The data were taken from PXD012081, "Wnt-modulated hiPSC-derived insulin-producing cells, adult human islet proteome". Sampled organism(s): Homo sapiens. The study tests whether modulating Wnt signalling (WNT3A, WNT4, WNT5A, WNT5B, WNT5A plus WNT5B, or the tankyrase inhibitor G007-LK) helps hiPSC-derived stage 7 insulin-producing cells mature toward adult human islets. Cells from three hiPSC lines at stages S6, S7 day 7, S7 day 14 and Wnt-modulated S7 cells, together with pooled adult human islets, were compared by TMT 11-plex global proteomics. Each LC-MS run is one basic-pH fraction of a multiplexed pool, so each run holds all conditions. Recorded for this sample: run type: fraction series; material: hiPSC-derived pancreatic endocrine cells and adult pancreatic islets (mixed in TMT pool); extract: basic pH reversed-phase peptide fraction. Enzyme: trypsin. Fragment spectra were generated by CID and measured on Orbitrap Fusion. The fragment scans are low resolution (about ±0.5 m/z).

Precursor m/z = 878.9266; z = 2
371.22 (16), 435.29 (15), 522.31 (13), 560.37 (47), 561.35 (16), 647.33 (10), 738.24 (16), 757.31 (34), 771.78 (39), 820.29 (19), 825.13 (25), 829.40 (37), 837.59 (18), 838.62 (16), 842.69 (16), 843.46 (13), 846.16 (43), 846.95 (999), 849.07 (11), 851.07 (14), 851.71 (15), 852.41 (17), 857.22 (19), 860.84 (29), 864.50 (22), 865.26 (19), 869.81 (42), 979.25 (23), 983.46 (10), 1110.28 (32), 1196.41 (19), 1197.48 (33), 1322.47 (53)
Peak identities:
979.25  b6
1110.28  b7
1322.47  b9
869.81  parent-H2O 2+
Best match: (+229.16)-YESELQMPDIM(+15.99)R [good, 90%]
Molecular formula: C72[13C]4H122N17[15N]O25S2
Calculated monoisotopic mass: 1755.8374 Da
Precursor mass error: +0.7 ppm
Intensity explained: 9%
Bonds covered: 3 of 11
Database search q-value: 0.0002
Protein match: N-alpha-acetyltransferase 30 (NAA30, Q147X3)
Residues: 218-229
Species: Homo sapiens
Observed mass: 1755.839 Da
Order taken from the database: Y1-Q6, P8-D9, I10-R12